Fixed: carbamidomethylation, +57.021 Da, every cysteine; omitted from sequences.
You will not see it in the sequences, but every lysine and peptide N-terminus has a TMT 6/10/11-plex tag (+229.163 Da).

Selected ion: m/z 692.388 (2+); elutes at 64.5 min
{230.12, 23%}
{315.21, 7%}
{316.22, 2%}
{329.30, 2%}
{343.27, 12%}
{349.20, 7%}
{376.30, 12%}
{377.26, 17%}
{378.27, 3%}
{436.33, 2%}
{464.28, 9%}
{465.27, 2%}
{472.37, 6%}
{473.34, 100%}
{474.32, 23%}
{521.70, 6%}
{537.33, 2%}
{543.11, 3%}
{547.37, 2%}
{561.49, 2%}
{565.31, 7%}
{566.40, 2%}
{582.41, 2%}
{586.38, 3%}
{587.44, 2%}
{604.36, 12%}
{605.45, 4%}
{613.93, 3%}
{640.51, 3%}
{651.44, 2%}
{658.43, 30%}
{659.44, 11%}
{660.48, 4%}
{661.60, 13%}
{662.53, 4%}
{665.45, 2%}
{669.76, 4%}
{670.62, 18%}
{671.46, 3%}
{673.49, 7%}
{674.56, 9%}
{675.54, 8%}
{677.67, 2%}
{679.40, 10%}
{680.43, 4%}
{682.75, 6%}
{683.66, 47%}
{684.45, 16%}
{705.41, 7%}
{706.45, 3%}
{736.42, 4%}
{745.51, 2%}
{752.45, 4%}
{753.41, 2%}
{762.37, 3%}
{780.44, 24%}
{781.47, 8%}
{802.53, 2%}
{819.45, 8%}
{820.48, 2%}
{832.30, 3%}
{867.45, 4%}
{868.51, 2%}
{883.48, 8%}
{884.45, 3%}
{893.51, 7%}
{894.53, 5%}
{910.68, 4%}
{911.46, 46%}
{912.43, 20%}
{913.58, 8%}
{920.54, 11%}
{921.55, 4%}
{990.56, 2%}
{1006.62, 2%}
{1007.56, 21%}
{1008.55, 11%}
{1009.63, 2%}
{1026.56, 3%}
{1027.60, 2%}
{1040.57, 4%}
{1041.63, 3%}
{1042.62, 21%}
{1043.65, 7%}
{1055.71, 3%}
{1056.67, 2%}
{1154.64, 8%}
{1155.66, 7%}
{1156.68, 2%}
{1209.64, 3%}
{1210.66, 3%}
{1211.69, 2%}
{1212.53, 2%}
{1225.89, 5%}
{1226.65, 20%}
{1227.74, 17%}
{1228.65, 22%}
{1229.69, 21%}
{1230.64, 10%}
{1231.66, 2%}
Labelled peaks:
y1 +K	376.30
y2 +P	473.34
y3 +M	604.36
y4 +T	705.41
y5 +N	819.45
y6 +T	920.54
y7 +S	1007.56
b1 +F	377.26
b2 +S	464.28
b3 +T	565.31
b4 +N	679.40
b5 +T	780.44
b6 +M	911.46
b7 +P	1008.55
y3-18	586.38
b3-18	547.37
b5-18	762.37
b6-18	893.51
a1	349.20
a2	436.33
a3	537.33
a5	752.45
a6	883.48
prec-18^2+	683.66
b1 13C	378.27
b2 13C	465.27
y2 13C	474.32
b3 13C	566.40
y3 13C	605.45
b4 13C	680.43
y4 13C	706.45
b5 13C	781.47
y5 13C	820.48
b6 13C	912.43
y6 13C	921.55
b7 13C	1009.63
Leading candidate: FSTNTMPK, high
Elemental formula: C56[13C]8H104N12[15N]2O17S; Calculated monoisotopic mass: 1382.7634 Da; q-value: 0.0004; Residues whose order the peaks leave open: none

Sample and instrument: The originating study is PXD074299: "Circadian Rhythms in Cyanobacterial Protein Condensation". Sample origin: Synechococcus elongatus PCC 7942 = FACHB-805. Pellet and supernatant proteins chloroform-methanol extracted, trypsin digested, TMT labelled and fractionated; nano C18 Reprosil column, 180 min ACN gradient, Orbitrap Fusion Lumos DDA top20 HCD. Proteolytic enzyme: trypsin. MS/MS on Orbitrap Fusion Lumos, fragmentation by CID. Fragment masses are of low resolution, good to about 0.5 m/z.